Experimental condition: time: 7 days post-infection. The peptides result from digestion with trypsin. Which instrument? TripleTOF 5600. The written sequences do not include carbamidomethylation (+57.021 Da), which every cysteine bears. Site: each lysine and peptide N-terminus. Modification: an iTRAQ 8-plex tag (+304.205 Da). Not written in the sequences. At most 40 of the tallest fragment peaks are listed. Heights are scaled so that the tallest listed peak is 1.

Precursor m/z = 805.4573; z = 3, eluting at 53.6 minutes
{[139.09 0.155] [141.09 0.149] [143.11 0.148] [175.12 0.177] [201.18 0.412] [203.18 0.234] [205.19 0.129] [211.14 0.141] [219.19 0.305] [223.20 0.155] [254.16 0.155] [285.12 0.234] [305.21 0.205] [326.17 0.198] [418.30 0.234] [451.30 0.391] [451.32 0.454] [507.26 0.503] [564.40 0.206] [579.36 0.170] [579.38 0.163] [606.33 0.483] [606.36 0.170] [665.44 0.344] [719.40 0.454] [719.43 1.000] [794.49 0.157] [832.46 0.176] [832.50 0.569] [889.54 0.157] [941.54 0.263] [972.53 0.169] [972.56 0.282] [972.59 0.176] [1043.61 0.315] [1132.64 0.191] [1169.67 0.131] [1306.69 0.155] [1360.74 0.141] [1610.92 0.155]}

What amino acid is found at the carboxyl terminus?
Lysine (K).

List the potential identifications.
SDVLLGTAALDIFETLK (prob. 90%)

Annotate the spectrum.
b4: 719.43
b5: 832.50
b2: 507.26
b3: 606.33
y1: 451.32
y3: 665.44
b8-H2O: 1043.61
b7-H2O: 972.56
y5: 941.54
y2: 564.40
tag ion: 305.21
b9: 1132.64
y4: 794.49
b6: 889.54
b11: 1360.74
y7: 1169.67

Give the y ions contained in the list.
y1, y2, y3, y4, y5 and y7.

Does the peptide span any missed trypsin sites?
There are none.

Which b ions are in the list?
b2, b3, b4, b5, b6, b9 and b11.